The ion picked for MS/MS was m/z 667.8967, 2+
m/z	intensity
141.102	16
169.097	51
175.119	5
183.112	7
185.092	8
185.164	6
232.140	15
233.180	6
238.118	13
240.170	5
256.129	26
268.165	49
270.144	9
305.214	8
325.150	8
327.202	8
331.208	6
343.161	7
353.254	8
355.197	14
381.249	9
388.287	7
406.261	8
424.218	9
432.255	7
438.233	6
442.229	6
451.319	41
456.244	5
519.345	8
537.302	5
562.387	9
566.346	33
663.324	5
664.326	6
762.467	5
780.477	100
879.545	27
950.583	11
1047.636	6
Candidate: LSSPAVITDK(+304.21) (99%)
PTMs: a TMTpro tag on K10
Formula: C53[13C]7H104N12[15N]2O19
Matched intensity: 78%
Cleavages seen: 6 of 9
Protein's organism: Homo sapiens
Observed mass: 1333.779 Da
Residues the ladder does not order: L1-S3, I7-T8
Annotated peaks: y4+ at 780.48 | PA internal at 169.10 | PAV internal at 268.17 | y1+ at 451.32 | y2+ at 566.35 | y5+ at 879.55 | SPA internal at 256.13 | PA-CO internal at 141.10 | SPAV internal at 355.20 | SPA-H2O internal at 238.12 | y6+ at 950.58 | PAVI internal at 381.25 | b3-H2O+ at 270.14 | cleaved tag at 305.21 | SP internal at 185.09 | b2-H2O+ at 183.11 | SSPA internal at 343.16 | b5-H2O+ at 438.23 | y7+ at 1047.64 | b5+ at 456.24 | b6-H2O+ at 537.30 | y4-H2O+ at 762.47

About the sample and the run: Derived from Homo sapiens. Proteolytic enzyme: trypsin. Acquisition: HCD on Orbitrap Exploris 480.